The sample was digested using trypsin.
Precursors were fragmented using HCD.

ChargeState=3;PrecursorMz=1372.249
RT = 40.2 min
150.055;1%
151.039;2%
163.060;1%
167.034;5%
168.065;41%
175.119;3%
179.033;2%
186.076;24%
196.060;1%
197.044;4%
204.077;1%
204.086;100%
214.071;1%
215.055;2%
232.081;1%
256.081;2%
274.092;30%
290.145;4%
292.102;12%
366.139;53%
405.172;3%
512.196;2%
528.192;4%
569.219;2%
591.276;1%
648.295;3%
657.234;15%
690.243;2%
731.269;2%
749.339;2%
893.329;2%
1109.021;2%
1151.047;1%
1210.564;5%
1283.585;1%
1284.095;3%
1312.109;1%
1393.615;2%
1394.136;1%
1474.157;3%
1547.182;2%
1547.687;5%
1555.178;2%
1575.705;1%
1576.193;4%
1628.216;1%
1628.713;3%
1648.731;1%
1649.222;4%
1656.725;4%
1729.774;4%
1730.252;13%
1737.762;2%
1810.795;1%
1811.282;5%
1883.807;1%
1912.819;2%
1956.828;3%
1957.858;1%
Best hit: SLGSGGSVSQLFSN[Glycan:HexNAc4Hex4Fuc1NeuAc1]FTGSVDDR
ID confidence: probable, 90%
Lower-ranked matches: none found
Elemental formula: C166H264N32O88; Monoisotopic mass: 4113.7167 Da; Intensity explained: 77%; Backbone bonds with an ion: 6 of 21; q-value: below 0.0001; Order not shown by the fragments: S1-F15, S18-V19
Assignments: {"oxonium HexNAc-2H2O": 168.065, "y1+": 175.119, "oxonium HexNAc-H2O": 186.076, "oxonium HexNAc": 204.086, "oxonium NeuAc-H2O": 274.092, "y2+": 290.145, "oxonium NeuAc": 292.102, "oxonium HexHexNAc": 366.139, "y3+": 405.172, "oxonium HexHexNAcFuc": 512.196, "oxonium Hex2HexNAc": 528.192, "y5+": 591.276, "y6+": 648.295, "oxonium HexHexNAcNeuAc": 657.234, "y7+": 749.339, "Y0++": 1109.021, "Y1++": 1210.564, "Y1+Fuc++": 1283.585, "Y1+Fuc++ isotope": 1284.095, "Y2++": 1312.109, "Y4++": 1474.157, "Y5++": 1555.178}